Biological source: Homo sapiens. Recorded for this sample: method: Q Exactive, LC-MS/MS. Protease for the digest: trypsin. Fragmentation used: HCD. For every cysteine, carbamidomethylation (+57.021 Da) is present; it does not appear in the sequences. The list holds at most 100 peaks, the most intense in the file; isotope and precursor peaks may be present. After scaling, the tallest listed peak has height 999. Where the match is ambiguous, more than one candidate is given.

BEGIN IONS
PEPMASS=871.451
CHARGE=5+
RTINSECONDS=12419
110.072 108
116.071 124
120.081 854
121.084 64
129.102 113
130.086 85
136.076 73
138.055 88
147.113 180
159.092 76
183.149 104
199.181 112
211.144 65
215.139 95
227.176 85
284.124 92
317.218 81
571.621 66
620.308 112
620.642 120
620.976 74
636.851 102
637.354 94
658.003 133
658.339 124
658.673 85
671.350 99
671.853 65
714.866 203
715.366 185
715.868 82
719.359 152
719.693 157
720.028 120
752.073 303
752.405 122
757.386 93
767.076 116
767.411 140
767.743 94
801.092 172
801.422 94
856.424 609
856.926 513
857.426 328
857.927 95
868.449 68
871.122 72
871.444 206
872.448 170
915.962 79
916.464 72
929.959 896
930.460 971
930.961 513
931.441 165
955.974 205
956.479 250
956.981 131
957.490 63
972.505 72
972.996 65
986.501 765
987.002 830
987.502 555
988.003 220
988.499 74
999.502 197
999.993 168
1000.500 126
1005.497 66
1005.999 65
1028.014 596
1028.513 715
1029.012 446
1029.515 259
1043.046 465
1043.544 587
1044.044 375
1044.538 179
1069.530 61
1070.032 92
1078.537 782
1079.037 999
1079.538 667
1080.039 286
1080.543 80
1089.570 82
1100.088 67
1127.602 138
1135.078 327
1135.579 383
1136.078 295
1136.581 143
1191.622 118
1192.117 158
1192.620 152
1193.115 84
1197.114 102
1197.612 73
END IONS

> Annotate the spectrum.
1079.037 [y19(2+) isotope], 930.460 [b17(2+) isotope], 929.959 [b17(2+)], 120.081 [imm. F], 987.002 [b18(2+) isotope], 1078.537 [y19(2+)], 986.501 [b18(2+)], 1028.513 [y18(2+) isotope], 1079.538 [y19(2+) 2nd isotope], 856.424 [b16(2+)], 1028.014 [y18(2+)], 1043.544 [b19(2+) isotope], 987.502 [b18(2+) 2nd isotope], 930.961 [b17(2+) 2nd isotope], 856.926 [b16(2+) isotope], 1043.046 [b19(2+)], 1029.012 [y18(2+) 2nd isotope], 1135.579 [y20(2+) isotope], 1044.044 [b19(2+) 2nd isotope], 857.426 [b16(2+) 2nd isotope], 1135.078 [y20(2+)], 1136.078 [y20(2+) 2nd isotope], 1080.039 [y19(2+) 3rd isotope], 1029.515 [y18(2+) 3rd isotope], 988.003 [b18(2+) 3rd isotope], 871.444 [precursor(5+)], 714.866 [b13(2+)], 999.502 [y17(2+)], 715.366 [b13(2+) isotope], 147.113 [y1], 1044.538 [b19(2+) 3rd isotope], 1192.117 [y21(2+) isotope], 719.693 [y19(3+) isotope], 1192.620 [y21(2+) 2nd isotope], 719.359 [y19(3+)], 1136.581 [y20(2+) 3rd isotope], 767.411 [b21(3+) isotope], 658.003 [b18(3+)], 658.339 [b18(3+) isotope], 720.028 [y19(3+) 2nd isotope], 620.642 [b17(3+) isotope], 1191.622 [y21(2+)], 767.076 [b21(3+)], 129.102 [y1-18], 620.308 [b17(3+)], 199.181 [int. LL-28], 110.072 [imm. H], 636.851 [y10(2+)], 671.350 [b12(2+)], 215.139 [int. LT], 857.927 [b16(2+) 3rd isotope], 767.743 [b21(3+) 2nd isotope], 637.354 [y10(2+) isotope], 1070.032 [y19-17(2+)], 284.124 [int. PGE], 227.176 [int. LL], 130.086 [y1-17], 658.673 [b18(3+) 2nd isotope], 1193.115 [y21(2+) 3rd isotope], 715.868 [b13(2+) 2nd isotope], 317.218 [y3], 159.092 [imm. W], 620.976 [b17(3+) 2nd isotope], 136.076 [imm. Y], 671.853 [b12(2+) isotope], 121.084 [imm. F isotope], 1069.530 [y19-18(2+)]

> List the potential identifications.
GRVYAELTVSHQSPGEFLLITGSGSELHDLRWIEEEAVK
Chance of being right: 0.99

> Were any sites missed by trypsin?
2 missed: after R2 and R31.

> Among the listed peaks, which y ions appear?
y1, y3, y10, y17, y18, y19, y20 and y21.

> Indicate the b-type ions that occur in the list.
b12, b13, b16, b17, b18, b19 and b21.